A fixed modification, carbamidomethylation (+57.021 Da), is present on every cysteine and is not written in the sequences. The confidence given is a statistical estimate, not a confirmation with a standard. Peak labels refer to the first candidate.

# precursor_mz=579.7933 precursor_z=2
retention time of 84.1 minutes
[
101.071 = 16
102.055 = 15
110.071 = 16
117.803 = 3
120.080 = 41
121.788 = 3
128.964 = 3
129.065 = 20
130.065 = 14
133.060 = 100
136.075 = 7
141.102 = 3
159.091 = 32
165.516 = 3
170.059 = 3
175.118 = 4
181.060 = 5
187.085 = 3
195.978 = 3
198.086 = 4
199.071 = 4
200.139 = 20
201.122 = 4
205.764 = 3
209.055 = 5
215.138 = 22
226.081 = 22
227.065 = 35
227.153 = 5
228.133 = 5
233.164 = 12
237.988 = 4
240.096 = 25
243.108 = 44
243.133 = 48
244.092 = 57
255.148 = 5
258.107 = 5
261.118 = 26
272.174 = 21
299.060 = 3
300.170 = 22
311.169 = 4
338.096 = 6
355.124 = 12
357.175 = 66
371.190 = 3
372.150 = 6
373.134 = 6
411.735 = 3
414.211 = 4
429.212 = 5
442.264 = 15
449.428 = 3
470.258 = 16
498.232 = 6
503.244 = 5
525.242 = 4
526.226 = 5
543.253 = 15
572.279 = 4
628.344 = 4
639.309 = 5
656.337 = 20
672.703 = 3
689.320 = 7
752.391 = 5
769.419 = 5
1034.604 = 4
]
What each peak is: 133.060 y1, 261.118 y2, 503.244 y4, 689.320 y5, 243.133 b2, 357.175 b3, 470.258 b4, 656.337 b5, 769.419 b6, 243.108 y2-H2O, 244.092 y2-NH3, 372.150 y3-H2O, 373.134 y3-NH3, 639.309 b5-NH3, 752.391 b6-NH3, 215.138 a2, 442.264 a4, 628.344 a5, 200.139 internal NI-CO, 228.133 internal NI, 240.096 internal EQ-H2O, 258.107 internal EQ, 272.174 internal IW-CO, 300.170 internal IW, 371.190 internal LEQ, 414.211 internal NIW, 429.212 internal WLE, 543.253 internal ENIW, 101.071 imm Q, 102.055 imm E, 159.091 imm W
Possible identities:
1) IENIWLEQN, almost certain, 99%
Formula: C52H79N13O17
Theoretical neutral mass: 1157.5717 Da
Mass error: +0.3 ppm
Matched intensity: 69%
Cleavages seen: 7 of 8
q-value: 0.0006
Protein's organism: Brugia malayi
Specificity: one end was not made by the enzyme

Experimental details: Derived from Brugia malayi. Conditions of this sample: material: whole worms; time: adult female; treatment: PNGase F deglycosylation in 18O water; extract: total tryptic peptides (no enrichment). The protease here was trypsin. Recorded with HCD fragmentation (instrument: Q Exactive).